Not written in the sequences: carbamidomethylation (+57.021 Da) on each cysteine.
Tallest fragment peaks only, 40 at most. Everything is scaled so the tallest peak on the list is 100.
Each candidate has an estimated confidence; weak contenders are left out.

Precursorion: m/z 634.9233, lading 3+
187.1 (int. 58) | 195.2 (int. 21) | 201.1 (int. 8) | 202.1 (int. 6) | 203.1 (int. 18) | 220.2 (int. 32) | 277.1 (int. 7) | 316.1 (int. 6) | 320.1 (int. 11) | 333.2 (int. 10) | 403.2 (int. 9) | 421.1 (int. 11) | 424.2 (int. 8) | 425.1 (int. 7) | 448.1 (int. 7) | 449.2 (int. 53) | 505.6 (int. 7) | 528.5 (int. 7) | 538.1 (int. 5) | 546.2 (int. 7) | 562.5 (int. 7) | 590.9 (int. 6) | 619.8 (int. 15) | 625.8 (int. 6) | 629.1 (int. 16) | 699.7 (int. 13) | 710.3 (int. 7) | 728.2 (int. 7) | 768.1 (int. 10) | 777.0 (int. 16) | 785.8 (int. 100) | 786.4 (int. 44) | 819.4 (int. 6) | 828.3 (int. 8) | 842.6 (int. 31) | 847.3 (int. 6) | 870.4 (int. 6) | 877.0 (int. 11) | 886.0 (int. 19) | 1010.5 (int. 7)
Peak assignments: 785.8 is b(14)^2; 220.2 is y(2); 842.6 is b(15)^2; 195.2 is b(2); 886.0 is b(16)^2; 203.1 is y(2)-NH3; 629.1 is parent-H2O^3; 777.0 is b(14)-H2O^2; 619.8 is b(11)^2; 699.7 is b(12)^2; 877.0 is b(16)-H2O^2; 333.2 is y(3); 424.2 is b(8)^2; 710.3 is b(7); 562.5 is b(10)^2; 728.2 is b(13)^2; 1010.5 is b(9); 505.6 is b(9)^2; 448.1 is y(4); 316.1 is y(3)-NH3; 847.3 is b(8); 538.1 is b(5)
Likeliest peptide: GHDDLGDHYLDCGDLSN
Est. probability: 0.99
Modified residues: only the fixed ones; Molecular formula: C77H111N23O32S; Calculated monoisotopic mass: 1901.7486 Da; Precursor error: -0.3 ppm; Protein: COP9 signalosome complex subunit 1 (Gps1, Q99LD4); Location: 144-160; Precursor neutral mass: 1901.748 Da; Order taken from the database: G1-H2, D3-L5, G6-D7

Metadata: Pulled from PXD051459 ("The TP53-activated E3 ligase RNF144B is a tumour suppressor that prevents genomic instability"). Species: Mus musculus. Experimental condition: material: oncogene-expressing (E1A, HRas G12V) mouse embryonic fibroblasts; genotype: control shRNA (Renilla); medium: DMEM with 10% FBS. Protease for the digest: trypsin. Recorded with HCD fragmentation (instrument: Orbitrap Eclipse). Expect fragment mass errors of up to 0.5 m/z.